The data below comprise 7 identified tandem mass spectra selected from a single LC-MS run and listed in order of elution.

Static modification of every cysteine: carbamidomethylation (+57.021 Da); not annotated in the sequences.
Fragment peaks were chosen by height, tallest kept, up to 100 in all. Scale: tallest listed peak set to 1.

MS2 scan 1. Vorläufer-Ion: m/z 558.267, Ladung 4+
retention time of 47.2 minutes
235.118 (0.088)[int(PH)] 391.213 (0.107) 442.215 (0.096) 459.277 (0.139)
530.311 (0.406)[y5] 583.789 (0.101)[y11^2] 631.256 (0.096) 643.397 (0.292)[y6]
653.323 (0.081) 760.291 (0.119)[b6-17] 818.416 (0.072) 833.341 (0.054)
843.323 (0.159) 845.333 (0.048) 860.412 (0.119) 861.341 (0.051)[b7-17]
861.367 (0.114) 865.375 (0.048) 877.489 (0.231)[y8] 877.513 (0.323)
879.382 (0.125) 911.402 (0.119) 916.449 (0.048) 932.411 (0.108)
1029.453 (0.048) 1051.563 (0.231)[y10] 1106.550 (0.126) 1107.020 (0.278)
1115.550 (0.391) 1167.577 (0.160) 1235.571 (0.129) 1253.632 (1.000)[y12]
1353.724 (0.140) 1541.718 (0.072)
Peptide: QM[Oxidation]EKDETVSDSSPHIANIGR - 90%
Theoretical neutral mass: 2229.0332 Da; Intensity explained: 44%; Bond coverage: 6 of 19

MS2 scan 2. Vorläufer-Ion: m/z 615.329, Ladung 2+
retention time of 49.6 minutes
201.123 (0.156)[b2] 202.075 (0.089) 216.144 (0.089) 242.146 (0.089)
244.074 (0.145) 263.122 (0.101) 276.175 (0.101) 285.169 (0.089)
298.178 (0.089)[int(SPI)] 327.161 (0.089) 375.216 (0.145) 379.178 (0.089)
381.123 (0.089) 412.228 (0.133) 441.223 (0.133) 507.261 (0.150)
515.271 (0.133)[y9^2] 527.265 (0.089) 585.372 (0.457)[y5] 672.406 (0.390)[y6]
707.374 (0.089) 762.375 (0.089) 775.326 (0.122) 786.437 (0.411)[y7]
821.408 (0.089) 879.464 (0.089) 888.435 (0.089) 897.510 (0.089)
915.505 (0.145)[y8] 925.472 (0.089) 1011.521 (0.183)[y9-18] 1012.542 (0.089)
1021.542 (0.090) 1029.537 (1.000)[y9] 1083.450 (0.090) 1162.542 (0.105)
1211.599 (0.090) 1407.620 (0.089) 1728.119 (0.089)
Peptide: TVNENSPIISR - 99%
Theoretical neutral mass: 1228.6412 Da; Intensity explained: 50%; Bond coverage: 5 of 10

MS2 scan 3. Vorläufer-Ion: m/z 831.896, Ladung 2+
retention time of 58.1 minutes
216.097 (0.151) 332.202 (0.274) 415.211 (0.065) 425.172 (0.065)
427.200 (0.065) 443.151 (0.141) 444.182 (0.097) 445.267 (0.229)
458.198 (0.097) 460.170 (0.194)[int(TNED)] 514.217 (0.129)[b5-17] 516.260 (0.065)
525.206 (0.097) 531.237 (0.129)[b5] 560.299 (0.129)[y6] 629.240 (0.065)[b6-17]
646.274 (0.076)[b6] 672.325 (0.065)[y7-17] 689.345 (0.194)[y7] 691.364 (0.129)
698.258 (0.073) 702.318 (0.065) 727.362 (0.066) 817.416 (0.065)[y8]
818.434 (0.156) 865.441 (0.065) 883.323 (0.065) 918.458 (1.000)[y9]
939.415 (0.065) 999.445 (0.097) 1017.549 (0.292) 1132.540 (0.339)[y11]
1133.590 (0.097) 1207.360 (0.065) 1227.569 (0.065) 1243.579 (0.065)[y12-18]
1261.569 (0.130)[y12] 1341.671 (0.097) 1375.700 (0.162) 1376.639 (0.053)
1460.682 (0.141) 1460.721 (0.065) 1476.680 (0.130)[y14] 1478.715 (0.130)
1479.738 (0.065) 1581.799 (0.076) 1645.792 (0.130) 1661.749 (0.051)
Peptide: SVTNEDVTQEDLGGAK - 99%
Theoretical neutral mass: 1661.7744 Da; Intensity explained: 43%; Bond coverage: 8 of 15

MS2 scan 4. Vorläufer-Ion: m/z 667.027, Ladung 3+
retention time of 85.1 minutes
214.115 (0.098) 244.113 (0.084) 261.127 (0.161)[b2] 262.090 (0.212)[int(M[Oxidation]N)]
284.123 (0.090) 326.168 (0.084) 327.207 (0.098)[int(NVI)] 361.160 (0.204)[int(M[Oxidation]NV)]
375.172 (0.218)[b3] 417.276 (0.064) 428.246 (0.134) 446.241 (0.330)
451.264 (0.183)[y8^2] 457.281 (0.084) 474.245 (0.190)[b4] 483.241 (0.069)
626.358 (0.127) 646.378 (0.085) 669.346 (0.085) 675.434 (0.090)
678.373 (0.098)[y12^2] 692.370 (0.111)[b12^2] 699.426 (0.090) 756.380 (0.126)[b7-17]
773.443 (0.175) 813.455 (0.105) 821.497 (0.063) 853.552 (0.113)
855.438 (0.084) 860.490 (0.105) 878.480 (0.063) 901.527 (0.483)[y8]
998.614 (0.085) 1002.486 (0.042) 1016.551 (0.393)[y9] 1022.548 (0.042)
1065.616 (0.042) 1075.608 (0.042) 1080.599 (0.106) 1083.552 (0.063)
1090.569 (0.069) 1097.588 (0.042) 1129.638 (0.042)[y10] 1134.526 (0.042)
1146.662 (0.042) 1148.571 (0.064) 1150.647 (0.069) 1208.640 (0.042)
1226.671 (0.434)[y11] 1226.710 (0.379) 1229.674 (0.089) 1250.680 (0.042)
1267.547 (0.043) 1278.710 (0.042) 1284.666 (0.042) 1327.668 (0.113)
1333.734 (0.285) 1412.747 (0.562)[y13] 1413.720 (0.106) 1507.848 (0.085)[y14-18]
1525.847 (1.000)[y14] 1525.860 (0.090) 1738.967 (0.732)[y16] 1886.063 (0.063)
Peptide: IM[Oxidation]NVIGEPIDERGPITTK - 99%
Theoretical neutral mass: 1998.0456 Da; Intensity explained: 55%; Bond coverage: 10 of 17

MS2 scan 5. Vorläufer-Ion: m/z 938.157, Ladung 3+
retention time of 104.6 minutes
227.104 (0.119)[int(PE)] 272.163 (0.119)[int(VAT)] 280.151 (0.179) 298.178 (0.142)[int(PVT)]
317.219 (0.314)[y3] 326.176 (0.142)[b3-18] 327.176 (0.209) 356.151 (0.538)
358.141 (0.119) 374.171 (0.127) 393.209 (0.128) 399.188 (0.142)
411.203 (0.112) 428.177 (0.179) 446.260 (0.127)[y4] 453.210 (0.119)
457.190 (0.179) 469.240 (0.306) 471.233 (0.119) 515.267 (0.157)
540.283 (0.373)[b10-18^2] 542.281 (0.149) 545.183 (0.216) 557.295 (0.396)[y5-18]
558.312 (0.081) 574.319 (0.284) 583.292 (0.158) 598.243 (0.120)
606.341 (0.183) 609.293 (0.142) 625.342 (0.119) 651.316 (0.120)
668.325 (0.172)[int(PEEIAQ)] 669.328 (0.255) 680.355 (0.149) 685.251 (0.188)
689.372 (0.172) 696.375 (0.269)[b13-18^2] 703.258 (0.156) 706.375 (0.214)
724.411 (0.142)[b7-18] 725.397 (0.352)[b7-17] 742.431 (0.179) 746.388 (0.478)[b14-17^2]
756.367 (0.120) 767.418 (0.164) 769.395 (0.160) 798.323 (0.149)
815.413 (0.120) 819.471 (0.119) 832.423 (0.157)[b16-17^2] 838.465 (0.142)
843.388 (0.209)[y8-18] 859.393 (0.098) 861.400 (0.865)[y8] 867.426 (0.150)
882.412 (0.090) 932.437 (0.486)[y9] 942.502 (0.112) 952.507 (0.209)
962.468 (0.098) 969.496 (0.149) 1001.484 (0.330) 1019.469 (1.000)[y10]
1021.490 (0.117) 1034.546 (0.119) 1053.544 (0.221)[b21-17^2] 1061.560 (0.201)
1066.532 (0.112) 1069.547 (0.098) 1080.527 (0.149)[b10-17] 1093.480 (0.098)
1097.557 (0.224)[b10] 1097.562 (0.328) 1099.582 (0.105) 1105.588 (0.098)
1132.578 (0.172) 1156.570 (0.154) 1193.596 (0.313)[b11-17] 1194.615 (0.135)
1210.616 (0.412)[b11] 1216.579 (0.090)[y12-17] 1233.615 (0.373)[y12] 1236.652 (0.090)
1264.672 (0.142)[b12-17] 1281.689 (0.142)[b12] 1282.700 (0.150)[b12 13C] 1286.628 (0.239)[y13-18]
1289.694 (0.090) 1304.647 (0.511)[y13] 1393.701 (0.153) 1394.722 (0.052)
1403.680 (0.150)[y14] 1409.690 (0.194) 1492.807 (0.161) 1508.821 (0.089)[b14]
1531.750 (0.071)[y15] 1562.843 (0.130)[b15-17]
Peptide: QSKPVTTPEEIAQVATISANGDEEIGK - 90%
Theoretical neutral mass: 2811.4138 Da; Intensity explained: 48%; Bond coverage: 11 of 26

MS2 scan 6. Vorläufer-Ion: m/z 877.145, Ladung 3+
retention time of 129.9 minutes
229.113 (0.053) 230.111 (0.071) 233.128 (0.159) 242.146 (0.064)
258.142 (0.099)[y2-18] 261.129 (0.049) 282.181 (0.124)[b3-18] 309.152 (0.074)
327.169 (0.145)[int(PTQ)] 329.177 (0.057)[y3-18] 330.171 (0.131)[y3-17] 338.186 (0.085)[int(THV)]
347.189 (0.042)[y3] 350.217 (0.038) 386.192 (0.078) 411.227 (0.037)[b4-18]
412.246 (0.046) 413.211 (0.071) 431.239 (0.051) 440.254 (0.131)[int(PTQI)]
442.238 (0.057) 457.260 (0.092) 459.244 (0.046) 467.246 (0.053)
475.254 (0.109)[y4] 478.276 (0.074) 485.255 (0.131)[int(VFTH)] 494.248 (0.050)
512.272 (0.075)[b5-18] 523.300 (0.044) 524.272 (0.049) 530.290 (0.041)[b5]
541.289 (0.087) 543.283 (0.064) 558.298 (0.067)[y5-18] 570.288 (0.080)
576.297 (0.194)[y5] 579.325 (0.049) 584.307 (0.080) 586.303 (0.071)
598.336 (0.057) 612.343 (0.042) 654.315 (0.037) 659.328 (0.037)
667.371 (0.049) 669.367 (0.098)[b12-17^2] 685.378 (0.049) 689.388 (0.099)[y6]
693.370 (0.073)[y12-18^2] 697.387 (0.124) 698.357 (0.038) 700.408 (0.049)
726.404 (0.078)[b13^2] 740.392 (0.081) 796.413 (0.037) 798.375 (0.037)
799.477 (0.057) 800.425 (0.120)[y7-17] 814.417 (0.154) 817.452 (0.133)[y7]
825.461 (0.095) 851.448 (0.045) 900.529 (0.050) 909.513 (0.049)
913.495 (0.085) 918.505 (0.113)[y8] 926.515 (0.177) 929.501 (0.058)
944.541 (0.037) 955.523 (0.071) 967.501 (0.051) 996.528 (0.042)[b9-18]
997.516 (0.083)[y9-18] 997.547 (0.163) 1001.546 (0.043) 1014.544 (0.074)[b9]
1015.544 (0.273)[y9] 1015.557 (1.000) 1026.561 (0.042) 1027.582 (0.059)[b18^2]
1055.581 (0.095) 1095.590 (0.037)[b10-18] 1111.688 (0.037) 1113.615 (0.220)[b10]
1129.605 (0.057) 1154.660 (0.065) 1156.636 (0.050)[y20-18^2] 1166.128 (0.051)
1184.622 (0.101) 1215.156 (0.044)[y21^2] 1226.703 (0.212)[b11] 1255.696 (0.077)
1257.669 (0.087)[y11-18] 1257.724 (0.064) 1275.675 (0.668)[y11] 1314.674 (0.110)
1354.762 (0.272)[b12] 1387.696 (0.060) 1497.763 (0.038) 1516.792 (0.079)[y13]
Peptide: VTVETVFTHVLQPYPTQITQAEK - 98%
Theoretical neutral mass: 2628.3799 Da; Intensity explained: 46%; Bond coverage: 14 of 22

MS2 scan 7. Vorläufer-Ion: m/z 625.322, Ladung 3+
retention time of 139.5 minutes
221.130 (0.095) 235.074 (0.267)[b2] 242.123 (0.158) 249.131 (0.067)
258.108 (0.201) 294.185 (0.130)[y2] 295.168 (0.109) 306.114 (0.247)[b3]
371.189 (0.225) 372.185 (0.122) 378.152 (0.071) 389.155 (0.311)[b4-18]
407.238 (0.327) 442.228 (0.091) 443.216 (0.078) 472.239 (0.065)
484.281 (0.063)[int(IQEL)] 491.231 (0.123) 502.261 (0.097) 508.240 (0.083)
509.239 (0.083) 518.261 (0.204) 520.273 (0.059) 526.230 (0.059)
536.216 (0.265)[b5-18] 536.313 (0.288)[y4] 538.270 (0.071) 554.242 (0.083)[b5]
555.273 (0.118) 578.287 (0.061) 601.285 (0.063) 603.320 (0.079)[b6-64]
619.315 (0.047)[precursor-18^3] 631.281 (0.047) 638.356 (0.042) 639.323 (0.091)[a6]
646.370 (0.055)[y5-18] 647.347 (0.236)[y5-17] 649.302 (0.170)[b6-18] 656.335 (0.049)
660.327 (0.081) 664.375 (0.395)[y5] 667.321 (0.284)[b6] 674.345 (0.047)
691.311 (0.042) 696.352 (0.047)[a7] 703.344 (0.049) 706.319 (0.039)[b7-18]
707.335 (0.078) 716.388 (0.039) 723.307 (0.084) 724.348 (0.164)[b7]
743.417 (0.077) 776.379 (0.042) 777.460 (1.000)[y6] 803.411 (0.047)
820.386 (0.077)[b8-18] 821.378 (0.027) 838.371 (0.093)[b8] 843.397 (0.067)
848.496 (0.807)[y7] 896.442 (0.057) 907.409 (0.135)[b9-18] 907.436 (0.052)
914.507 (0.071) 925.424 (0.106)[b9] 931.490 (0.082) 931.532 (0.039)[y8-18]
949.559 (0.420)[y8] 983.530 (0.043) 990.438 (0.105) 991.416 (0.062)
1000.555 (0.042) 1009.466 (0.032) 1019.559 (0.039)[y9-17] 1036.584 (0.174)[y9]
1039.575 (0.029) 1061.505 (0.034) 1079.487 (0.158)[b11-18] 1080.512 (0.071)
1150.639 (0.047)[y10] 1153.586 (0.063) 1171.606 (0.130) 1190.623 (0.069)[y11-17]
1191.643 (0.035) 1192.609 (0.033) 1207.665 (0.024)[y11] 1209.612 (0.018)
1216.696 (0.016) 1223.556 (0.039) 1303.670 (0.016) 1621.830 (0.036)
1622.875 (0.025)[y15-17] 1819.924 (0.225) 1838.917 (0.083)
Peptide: M[Oxidation]SATFIGNSTAIQELFK - 85%; else M[Oxidation]ASTFIGNSTAIQELFK - 5%; else MSSTFIGNSTAIQELFK - 5%
More than one sequence is compatible with the scan.
Theoretical neutral mass: 1872.9292 Da; Intensity explained: 57%; Bond coverage: 12 of 16

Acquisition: The sample was obtained from Xenopus laevis. The study asks which chromatin-bound and nuclear proteins interact with Polo-like kinase 1 during unperturbed DNA replication in Xenopus egg extracts. Sperm nuclei replicated in extract for 15 or 60 minutes were cross-linked, their chromatin was sheared, and it was immunoprecipitated with anti-Plk1 or pre-immune control serum before shotgun proteomics. Conditions of this sample: material: chromatin immunoprecipitate from sperm nuclei replicated in egg extract; extract: formaldehyde cross-linked chromatin immunoprecipitation, in-gel tryptic digest. Enzyme: trypsin. Instrument | TripleTOF 4600.